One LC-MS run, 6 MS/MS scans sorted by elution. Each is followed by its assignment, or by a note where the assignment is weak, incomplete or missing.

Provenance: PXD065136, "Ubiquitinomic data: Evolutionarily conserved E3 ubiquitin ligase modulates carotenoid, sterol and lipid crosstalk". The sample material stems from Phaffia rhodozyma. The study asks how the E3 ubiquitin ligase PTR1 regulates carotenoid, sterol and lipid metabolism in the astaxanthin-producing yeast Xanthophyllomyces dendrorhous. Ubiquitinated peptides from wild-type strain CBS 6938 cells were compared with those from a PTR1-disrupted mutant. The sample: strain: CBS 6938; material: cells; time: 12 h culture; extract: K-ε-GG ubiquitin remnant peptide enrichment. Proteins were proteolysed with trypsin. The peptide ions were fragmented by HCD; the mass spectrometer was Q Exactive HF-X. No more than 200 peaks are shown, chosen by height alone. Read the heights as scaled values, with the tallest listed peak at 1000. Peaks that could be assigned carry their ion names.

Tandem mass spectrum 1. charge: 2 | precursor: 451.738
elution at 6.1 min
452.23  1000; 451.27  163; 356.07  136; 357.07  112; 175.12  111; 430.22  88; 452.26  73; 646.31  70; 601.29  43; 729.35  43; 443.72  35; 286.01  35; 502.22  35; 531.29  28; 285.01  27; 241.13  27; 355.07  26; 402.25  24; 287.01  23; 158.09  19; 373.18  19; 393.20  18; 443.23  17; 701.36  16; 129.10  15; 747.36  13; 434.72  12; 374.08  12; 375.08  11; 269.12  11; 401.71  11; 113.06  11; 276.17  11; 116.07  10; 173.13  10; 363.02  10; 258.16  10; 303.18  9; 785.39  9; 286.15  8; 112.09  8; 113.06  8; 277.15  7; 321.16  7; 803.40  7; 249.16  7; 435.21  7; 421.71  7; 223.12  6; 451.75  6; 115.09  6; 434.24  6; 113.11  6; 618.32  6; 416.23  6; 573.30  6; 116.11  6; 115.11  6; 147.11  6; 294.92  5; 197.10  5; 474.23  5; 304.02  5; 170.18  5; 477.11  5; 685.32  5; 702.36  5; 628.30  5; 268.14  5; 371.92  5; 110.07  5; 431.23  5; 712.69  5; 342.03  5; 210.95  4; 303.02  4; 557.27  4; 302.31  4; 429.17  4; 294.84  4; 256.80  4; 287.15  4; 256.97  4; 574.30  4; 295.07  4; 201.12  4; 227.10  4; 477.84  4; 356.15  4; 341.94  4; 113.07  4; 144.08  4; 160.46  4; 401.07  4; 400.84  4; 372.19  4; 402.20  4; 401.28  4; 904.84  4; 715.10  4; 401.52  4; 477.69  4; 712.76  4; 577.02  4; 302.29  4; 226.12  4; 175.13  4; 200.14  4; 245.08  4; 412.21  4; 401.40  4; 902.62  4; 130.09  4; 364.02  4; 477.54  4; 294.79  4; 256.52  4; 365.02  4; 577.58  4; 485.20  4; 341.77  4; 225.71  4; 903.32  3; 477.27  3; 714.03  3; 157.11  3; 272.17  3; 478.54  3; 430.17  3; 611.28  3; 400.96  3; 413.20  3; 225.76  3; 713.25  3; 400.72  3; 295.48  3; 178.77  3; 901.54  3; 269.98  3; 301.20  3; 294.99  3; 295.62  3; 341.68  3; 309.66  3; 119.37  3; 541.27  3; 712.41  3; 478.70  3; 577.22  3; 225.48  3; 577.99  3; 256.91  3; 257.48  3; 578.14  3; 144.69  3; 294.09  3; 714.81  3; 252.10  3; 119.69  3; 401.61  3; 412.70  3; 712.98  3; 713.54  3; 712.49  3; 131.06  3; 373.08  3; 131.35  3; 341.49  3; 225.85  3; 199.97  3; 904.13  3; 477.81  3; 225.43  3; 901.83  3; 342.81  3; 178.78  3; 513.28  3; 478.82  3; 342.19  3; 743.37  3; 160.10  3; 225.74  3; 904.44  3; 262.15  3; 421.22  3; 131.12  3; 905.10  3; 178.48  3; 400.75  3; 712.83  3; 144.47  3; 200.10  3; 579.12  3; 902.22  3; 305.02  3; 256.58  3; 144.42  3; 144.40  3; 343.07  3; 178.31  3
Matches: no confident match

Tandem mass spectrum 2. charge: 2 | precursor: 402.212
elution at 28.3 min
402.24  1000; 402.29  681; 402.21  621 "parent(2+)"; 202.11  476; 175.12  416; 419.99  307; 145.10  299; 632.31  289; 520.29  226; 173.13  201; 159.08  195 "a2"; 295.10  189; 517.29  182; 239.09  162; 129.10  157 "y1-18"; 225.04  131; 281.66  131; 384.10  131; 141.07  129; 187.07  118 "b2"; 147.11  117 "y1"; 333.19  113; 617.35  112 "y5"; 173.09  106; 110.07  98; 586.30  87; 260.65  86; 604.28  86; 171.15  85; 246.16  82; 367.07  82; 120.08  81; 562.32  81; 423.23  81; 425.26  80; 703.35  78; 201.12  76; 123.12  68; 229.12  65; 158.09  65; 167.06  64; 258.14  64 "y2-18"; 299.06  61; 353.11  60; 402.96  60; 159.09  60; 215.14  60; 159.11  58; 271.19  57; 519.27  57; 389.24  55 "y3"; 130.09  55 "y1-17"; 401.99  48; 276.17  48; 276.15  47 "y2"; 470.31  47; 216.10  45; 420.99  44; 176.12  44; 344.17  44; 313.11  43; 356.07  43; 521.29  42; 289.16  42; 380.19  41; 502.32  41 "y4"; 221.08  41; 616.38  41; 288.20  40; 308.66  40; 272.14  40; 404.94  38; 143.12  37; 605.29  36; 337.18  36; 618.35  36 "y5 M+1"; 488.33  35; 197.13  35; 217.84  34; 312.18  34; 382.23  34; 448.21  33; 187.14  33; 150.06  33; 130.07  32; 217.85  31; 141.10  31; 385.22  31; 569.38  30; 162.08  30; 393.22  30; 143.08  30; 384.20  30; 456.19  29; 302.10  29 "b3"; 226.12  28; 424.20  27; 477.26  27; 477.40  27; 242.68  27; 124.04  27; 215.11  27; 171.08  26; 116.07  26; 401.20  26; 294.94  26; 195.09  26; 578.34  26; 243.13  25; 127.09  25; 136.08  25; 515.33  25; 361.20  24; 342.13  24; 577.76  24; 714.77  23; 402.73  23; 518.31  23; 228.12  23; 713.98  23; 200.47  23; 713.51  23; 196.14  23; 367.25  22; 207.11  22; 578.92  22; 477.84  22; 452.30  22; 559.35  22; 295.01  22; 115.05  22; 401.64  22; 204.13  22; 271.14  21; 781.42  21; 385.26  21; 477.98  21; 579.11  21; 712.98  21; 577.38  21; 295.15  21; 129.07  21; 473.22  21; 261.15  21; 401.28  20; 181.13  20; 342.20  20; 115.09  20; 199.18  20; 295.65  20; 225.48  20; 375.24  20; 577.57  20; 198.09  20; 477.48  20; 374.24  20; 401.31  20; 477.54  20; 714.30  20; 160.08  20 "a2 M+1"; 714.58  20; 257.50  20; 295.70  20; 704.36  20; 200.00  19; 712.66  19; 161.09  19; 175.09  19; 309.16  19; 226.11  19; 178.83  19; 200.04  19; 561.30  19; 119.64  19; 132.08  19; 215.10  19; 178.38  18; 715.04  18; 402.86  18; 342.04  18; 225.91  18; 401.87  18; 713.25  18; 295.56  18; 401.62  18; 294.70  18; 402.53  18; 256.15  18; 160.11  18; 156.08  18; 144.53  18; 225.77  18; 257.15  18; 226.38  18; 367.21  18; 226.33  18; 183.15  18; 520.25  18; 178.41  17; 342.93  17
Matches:
* GEDLLEK (80%)

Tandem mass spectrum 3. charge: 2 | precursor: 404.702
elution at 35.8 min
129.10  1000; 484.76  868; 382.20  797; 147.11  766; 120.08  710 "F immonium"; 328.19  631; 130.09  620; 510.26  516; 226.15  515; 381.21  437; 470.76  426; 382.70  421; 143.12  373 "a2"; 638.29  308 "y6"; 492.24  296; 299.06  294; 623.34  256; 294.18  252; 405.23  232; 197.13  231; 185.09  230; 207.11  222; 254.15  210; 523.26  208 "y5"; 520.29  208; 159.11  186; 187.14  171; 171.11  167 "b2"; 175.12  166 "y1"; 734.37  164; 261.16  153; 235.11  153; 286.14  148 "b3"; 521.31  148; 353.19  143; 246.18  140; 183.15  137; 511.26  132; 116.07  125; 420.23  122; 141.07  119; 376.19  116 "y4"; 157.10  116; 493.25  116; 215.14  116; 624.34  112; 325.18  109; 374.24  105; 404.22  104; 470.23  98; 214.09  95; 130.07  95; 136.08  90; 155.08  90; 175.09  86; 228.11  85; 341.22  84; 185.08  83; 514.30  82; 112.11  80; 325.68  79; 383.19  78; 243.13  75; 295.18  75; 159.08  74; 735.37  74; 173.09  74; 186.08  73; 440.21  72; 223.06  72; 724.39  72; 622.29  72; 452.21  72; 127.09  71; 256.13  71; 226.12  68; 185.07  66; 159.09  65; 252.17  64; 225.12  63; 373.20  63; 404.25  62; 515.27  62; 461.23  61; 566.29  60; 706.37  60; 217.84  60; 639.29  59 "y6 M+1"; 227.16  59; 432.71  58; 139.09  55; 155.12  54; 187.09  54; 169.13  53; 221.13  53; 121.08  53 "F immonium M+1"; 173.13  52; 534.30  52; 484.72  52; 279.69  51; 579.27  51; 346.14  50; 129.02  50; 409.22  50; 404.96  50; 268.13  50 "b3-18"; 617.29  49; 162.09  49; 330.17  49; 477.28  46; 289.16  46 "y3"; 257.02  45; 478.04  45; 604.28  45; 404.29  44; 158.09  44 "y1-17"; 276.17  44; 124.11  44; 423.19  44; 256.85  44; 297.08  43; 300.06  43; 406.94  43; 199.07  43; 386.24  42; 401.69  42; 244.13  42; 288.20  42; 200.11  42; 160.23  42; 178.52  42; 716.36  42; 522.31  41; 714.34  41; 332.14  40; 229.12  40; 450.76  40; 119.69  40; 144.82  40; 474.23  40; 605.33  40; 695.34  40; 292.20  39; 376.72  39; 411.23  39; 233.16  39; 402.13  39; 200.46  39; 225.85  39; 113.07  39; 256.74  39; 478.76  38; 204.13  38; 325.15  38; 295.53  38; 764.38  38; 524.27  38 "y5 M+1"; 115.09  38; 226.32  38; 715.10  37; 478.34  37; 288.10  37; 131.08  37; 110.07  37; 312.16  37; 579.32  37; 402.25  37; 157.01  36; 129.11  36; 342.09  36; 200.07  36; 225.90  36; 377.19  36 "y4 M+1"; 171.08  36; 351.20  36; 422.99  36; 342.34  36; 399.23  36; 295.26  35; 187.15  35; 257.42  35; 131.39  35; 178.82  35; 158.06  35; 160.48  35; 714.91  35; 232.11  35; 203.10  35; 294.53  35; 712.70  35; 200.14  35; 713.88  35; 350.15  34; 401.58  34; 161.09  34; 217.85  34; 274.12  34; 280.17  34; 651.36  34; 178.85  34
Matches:
* GLDFSGGR (65%)

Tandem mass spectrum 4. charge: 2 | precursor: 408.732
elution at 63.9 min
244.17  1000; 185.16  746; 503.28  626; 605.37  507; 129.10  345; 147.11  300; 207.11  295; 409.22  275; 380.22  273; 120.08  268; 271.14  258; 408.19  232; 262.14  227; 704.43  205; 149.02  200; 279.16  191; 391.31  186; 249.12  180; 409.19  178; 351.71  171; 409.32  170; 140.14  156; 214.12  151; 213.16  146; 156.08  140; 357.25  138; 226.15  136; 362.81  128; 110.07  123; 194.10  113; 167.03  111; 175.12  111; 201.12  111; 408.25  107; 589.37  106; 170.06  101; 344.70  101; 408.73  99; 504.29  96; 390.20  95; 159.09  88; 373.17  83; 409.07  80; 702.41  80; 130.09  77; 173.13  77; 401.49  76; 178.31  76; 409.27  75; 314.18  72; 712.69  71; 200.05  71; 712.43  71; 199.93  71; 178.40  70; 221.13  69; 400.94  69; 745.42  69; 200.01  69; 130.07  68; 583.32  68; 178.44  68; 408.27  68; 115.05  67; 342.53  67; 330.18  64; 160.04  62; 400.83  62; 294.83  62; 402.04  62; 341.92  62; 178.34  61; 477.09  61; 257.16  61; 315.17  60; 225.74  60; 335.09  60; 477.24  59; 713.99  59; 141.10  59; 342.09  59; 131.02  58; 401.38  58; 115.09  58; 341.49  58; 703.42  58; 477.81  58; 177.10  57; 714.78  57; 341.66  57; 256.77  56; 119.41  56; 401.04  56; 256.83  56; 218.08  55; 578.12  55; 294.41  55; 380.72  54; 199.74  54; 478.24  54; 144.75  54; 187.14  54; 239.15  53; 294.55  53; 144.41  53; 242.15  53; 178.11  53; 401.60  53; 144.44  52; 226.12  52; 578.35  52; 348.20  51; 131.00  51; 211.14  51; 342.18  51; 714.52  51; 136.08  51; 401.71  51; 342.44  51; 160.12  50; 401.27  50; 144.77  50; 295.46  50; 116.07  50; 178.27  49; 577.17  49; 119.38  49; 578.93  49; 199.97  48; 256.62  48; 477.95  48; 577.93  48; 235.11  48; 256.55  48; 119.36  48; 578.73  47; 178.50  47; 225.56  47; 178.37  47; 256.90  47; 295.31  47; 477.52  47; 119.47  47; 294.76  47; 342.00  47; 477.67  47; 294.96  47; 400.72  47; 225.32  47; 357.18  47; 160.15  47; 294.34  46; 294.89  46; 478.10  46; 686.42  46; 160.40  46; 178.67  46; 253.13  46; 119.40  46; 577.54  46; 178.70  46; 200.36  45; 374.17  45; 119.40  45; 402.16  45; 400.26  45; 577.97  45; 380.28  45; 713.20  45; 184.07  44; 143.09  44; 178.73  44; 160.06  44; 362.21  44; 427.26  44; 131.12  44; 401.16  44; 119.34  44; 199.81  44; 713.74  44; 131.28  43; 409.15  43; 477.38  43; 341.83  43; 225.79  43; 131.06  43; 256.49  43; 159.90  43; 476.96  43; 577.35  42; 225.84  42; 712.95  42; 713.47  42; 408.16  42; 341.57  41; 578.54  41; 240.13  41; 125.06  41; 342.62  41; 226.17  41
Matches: no peptide assigned

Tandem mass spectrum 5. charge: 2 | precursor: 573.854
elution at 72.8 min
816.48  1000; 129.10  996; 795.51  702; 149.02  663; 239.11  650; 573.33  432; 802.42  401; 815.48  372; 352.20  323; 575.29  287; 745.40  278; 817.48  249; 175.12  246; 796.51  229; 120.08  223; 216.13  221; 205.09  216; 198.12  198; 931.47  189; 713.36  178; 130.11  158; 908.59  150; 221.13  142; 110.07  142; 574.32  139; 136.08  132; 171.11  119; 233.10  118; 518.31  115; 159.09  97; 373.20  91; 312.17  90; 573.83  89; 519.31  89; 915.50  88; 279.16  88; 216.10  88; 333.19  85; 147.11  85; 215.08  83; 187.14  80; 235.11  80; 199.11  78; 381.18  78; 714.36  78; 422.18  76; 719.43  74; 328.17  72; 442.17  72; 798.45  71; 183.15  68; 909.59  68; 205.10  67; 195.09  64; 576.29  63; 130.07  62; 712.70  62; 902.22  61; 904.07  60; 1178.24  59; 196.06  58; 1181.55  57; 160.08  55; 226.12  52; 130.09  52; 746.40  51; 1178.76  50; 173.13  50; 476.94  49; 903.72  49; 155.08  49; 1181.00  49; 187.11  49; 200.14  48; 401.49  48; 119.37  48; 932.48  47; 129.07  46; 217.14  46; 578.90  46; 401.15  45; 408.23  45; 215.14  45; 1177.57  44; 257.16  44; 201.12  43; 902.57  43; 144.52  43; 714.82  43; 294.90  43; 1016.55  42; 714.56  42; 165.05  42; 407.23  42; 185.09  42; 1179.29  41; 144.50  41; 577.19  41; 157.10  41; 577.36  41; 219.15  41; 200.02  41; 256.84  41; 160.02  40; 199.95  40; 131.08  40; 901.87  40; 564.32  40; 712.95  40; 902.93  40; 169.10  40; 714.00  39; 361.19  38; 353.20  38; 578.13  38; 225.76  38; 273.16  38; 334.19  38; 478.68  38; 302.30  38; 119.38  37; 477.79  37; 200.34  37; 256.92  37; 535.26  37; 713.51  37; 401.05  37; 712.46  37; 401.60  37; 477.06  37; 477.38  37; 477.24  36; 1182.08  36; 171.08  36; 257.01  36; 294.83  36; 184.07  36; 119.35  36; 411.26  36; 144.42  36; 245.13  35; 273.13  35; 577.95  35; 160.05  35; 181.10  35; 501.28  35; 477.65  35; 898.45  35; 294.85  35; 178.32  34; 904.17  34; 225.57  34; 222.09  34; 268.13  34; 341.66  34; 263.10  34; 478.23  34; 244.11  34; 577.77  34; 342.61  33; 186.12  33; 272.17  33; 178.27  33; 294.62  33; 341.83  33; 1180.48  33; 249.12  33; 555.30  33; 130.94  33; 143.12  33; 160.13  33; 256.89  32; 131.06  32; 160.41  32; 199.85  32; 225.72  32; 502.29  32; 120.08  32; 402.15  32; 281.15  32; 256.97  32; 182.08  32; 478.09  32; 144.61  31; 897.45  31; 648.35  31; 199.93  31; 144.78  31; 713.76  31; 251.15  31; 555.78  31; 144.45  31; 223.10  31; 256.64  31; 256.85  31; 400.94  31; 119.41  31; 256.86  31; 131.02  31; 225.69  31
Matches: no peptide assigned
Some peaks fit a peptide that may have been co-isolated: MTIGPLISC[Carbamidomethyl]R [z=2] - 175.12 (y1) | 233.10 (b2) | 422.18 (y3) | 535.26 (y4) | 648.35 (y5) | 745.40 (y6) | 802.42 (y7) | 915.50 (y8) | 1016.55 (y9)

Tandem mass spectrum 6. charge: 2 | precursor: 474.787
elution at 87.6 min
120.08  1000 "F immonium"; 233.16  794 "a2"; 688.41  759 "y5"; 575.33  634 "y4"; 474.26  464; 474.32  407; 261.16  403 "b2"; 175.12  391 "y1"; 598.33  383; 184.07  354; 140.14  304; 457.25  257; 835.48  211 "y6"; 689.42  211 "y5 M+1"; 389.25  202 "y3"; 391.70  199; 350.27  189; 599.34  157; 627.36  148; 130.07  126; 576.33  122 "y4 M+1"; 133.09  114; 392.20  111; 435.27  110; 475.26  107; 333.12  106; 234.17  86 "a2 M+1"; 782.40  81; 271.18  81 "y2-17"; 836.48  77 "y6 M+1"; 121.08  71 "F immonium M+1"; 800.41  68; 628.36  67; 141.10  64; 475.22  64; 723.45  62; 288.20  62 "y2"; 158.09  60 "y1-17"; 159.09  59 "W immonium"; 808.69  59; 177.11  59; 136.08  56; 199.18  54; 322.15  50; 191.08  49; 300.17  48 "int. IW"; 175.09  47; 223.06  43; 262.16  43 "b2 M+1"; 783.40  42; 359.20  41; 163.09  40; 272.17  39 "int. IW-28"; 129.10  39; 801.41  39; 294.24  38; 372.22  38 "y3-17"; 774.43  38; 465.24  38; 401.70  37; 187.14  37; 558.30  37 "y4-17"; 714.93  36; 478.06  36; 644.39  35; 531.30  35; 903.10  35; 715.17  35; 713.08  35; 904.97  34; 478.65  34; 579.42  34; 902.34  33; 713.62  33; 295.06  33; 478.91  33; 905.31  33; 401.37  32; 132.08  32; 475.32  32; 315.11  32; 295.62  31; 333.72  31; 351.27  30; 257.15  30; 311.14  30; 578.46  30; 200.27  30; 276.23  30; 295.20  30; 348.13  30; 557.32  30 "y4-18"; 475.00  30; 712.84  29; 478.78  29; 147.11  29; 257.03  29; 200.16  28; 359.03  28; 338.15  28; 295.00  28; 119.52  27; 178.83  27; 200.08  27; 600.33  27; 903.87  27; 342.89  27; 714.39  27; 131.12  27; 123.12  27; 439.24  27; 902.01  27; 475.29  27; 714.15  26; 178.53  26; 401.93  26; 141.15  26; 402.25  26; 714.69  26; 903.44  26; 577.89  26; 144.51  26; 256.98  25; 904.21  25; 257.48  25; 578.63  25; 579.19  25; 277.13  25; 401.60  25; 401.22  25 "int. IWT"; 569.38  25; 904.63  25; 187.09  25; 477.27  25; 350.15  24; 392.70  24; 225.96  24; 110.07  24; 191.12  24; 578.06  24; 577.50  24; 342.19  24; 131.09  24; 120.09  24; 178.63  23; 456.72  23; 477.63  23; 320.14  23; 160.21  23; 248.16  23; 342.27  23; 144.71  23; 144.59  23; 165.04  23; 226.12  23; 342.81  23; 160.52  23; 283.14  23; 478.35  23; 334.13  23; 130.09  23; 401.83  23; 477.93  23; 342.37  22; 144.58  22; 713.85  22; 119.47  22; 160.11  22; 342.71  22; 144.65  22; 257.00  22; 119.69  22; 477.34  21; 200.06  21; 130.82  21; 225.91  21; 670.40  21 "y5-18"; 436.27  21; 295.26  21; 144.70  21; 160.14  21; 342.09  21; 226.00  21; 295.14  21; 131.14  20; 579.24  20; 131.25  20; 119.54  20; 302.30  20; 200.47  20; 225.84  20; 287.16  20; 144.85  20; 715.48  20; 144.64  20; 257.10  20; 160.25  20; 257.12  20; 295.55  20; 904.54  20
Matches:
* LFIWTLR (98%)
PTMs: none | Molecular formula: C48H73N11O9